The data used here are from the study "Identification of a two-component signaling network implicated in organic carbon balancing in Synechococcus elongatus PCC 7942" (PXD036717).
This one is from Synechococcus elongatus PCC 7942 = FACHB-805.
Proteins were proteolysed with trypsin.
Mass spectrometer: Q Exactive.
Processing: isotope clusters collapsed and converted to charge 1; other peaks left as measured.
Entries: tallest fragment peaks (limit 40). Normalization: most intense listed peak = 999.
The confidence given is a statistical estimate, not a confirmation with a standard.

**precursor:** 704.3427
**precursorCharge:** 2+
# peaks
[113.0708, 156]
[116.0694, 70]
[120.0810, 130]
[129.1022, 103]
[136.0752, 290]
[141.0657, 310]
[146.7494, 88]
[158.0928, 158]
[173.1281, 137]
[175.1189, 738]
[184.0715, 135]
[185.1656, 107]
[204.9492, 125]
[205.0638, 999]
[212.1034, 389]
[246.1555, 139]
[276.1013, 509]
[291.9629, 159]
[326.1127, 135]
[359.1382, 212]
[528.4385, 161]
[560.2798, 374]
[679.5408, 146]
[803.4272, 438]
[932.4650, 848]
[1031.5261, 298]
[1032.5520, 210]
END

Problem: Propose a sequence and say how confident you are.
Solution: M[Oxidation]GATVEAIETVDR
Est. probability: 99%

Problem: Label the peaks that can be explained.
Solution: 175.1189 is y1; 803.4272 is y7; 932.4650 is y8; 1031.5261 is y9; 205.0638 is b2; 276.1013 is b3; 158.0928 is y1-NH3; 141.0657 is b2-CH4SO; 212.1034 is b3-CH4SO; 359.1382 is b4-H2O